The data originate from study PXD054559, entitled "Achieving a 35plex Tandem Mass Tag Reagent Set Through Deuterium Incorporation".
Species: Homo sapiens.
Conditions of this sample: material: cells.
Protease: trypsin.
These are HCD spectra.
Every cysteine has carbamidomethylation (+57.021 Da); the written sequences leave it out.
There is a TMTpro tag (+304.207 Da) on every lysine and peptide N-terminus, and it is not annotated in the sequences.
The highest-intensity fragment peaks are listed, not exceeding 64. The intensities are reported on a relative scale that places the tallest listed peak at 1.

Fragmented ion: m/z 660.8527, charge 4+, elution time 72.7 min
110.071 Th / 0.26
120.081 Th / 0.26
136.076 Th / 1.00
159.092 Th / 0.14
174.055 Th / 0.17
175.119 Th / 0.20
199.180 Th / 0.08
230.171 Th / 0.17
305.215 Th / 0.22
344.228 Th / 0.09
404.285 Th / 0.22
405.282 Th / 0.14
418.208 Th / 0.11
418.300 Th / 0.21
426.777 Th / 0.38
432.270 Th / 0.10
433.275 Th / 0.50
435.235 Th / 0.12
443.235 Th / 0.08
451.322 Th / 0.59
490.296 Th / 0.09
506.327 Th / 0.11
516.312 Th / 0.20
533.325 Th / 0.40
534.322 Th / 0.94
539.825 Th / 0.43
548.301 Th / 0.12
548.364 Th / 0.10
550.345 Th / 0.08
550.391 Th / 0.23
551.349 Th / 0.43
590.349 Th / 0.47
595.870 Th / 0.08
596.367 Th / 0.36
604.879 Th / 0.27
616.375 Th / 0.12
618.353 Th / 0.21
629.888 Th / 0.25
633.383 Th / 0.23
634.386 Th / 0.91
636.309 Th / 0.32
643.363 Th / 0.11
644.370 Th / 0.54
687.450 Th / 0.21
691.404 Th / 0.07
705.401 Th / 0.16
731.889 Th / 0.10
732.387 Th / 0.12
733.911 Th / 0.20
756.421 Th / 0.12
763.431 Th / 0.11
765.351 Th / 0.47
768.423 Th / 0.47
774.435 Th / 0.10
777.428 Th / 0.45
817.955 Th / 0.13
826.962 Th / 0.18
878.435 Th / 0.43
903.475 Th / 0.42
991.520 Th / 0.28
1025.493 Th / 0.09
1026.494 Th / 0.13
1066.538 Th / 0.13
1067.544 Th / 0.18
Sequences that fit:
1. VEGPSEYIMETVDAQHVK (0.99)
Chemical formula: C104[13C]14H188N24[15N]4O37S
Precursor error: +2.1 ppm
Cleavages seen: 9 of 17
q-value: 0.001
From protein: SH2B adapter protein 1 (SH2B1, Q9NRF2)
Protein positions: 348-365
Organism: Homo sapiens
Neutral mass: 2639.382 Da
Order not shown by the fragments: P4-S5, I8-Q15
Peaks accounted for: 136.076 = Imm-Y | 451.322 = y1 | 590.349 = b3 | 903.475 = b6 | 533.325 = b2 | 110.071 = Imm-H | 550.391 = y2 | 404.285 = b1 | 305.215 = cleaved tag | 687.450 = y3 | 1066.538 = b7 | 756.421 = b5-H2O | 774.435 = b5 | 344.228 = y3(2+)